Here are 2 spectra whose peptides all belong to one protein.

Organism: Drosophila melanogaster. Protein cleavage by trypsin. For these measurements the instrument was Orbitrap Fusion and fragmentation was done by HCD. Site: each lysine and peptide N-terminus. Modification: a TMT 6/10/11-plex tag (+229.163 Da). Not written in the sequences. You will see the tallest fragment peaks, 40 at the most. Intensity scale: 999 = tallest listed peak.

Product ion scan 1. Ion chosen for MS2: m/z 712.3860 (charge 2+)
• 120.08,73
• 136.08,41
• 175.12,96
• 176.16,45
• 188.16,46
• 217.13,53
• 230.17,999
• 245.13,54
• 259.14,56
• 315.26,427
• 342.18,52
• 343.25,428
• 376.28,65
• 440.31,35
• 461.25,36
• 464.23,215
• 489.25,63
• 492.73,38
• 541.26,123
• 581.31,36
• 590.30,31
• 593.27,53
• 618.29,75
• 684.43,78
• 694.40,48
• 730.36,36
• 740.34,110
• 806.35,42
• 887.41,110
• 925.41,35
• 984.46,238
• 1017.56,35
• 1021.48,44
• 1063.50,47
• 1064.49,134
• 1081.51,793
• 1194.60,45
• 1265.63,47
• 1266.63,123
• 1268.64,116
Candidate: LPPFFEGMTR (almost certain, 99%)
Assigned peaks: 175.12 y1 +R; 464.23 y4 +GMT; 593.27 y5 +E; 740.34 y6 +F; 887.41 y7 +F; 984.46 y8 +P; 492.73 y8²⁺; 1081.51 y9 +P; 541.26 y9²⁺; 343.25 b1 +L; 440.31 b2 +P; 684.43 b4 +PF; 1017.56 b7 +FEG; 259.14 y2-NH3; 1063.50 y9-H2O; 1064.49 y9-NH3; 315.26 a1; 217.13 int. PF-CO; 245.13 int. PF; 342.18 int. PPF; 489.25 int. PPFF; 618.29 int. PPFFE; 120.08 immonium F; 230.17 tag ion

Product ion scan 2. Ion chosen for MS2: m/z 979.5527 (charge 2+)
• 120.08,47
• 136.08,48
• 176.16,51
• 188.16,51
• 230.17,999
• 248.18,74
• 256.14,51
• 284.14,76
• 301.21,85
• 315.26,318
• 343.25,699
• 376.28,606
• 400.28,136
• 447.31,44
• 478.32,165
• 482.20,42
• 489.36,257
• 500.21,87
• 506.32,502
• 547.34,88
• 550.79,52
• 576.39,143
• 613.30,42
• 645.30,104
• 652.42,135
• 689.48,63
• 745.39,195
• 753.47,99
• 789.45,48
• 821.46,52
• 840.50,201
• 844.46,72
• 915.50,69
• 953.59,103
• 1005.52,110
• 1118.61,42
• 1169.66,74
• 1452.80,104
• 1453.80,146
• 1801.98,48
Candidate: LYPWSEISTYIK (almost certain, 99%)
Assigned peaks: 376.28 y1 +K; 489.36 y2 +I; 652.42 y3 +Y; 753.47 y4 +T; 840.50 y5 +S; 953.59 y6 +I; 1169.66 y8 +SE; 1452.80 y10 +PW; 343.25 b1 +L; 506.32 b2 +Y; 789.45 b4 +PW; 1005.52 b6 +SE; 1118.61 b7 +I; 315.26 a1; 478.32 a2; 256.14 int. PW-CO; 284.14 int. PW; 500.21 int. PWSE; 613.30 int. PWSEI; 136.08 immonium Y; 230.17 tag ion; 1453.80 y10 13C

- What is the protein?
  Cytoplasmic aconitate hydratase (Irp-1A, Q9NFX3).

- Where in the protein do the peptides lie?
  LYPWSEISTYIK (646-657), LPPFFEGMTR (658-667).

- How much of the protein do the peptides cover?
  22 of its 902 residues (2%).